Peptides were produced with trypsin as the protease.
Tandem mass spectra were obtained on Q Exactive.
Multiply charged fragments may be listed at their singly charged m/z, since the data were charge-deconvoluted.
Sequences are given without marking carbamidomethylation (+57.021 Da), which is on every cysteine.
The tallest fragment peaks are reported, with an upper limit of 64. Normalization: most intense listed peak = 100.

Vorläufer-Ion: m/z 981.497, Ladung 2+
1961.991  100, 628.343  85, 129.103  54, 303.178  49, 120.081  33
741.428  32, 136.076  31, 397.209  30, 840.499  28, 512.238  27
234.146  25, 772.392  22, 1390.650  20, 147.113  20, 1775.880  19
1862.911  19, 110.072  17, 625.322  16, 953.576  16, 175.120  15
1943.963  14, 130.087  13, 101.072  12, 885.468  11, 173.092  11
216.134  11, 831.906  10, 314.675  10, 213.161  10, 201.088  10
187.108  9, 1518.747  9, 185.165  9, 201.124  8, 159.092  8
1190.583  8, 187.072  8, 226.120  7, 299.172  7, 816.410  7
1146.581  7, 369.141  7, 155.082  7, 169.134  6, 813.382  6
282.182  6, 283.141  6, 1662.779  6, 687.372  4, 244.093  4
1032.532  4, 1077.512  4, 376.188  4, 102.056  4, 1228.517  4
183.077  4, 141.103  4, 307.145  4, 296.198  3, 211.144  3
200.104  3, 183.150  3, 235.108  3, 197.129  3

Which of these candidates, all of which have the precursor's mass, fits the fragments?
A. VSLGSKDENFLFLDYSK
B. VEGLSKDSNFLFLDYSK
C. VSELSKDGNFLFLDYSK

A; VSLGSKDENFLFLDYSK.

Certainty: almost certain
Peak annotations:
- 102.056: imm E
- 120.081: imm F
- 129.103: y1-18
- 130.087: y1-17
- 136.076: imm Y
- 147.113: y1
- 187.108: b2
- 216.134: y2-18
- 234.146: y2
- 282.182: b3-18
- 376.188: FLD internal
- 397.209: y3
- 512.238: y4
- 625.322: y5
- 687.372: b7
- 772.392: y6
- 816.410: b8
- 831.906: y14^2+
- 885.468: y7
- 1032.532: y8
- 1077.512: b10
- 1146.581: y9
- 1190.583: b11
- 1390.650: y11
- 1518.747: y12
- 1662.779: y14
- 1775.880: y15
- 1862.911: y16
- 1961.991: precursor